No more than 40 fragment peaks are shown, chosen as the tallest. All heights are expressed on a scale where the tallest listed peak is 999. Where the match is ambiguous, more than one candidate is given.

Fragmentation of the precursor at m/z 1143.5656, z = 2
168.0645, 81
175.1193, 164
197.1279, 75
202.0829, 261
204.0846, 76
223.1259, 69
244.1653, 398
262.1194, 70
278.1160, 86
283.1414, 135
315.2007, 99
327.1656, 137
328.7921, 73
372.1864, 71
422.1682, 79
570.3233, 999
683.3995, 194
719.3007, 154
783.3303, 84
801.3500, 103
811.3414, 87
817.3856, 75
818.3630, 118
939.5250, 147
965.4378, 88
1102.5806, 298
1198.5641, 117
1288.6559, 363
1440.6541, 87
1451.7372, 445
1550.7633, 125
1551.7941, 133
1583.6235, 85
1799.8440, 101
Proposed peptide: SNIGSNYVYWYQQLPGTAPK, 99%
Modified residues: none
Formula: C106H152N26O31
Explained intensity: 68%
Protein match: Immunoglobulin lambda variable 1-47 (IGLV1-47, P01700)
Residues: 46-65
Taxon: Homo sapiens
Neutral mass: 2285.117 Da
Labelled peaks:
168.0645, 81 ?
175.1193, 164 ?
197.1279, 75 ?
202.0829, 261 b2
204.0846, 76 ?
223.1259, 69 ?
244.1653, 398 y2
262.1194, 70 ?
278.1160, 86 ?
283.1414, 135 ?
315.2007, 99 y3
327.1656, 137 PGTA internal
328.7921, 73 ?
372.1864, 71 b4
422.1682, 79 GSNY internal
570.3233, 999 y6
683.3995, 194 y7
719.3007, 154 b7-NH3
783.3303, 84 ?
801.3500, 103 ?
811.3414, 87 ?
817.3856, 75 b8-H2O
818.3630, 118 b8-NH3
939.5250, 147 y9
965.4378, 88 ?
1102.5806, 298 y10
1198.5641, 117 ?
1288.6559, 363 y11
1440.6541, 87 ?
1451.7372, 445 y12
1550.7633, 125 ?
1551.7941, 133 ?
1583.6235, 85 ?
1799.8440, 101 ?

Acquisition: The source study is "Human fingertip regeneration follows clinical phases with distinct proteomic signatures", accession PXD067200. organism=Homo sapiens. Experimental condition: material: wound fluid; clinical group: fingertip amputation wound; treatment: silicone finger cap. Digestion: trypsin. Acquisition instrument: Q Exactive HF.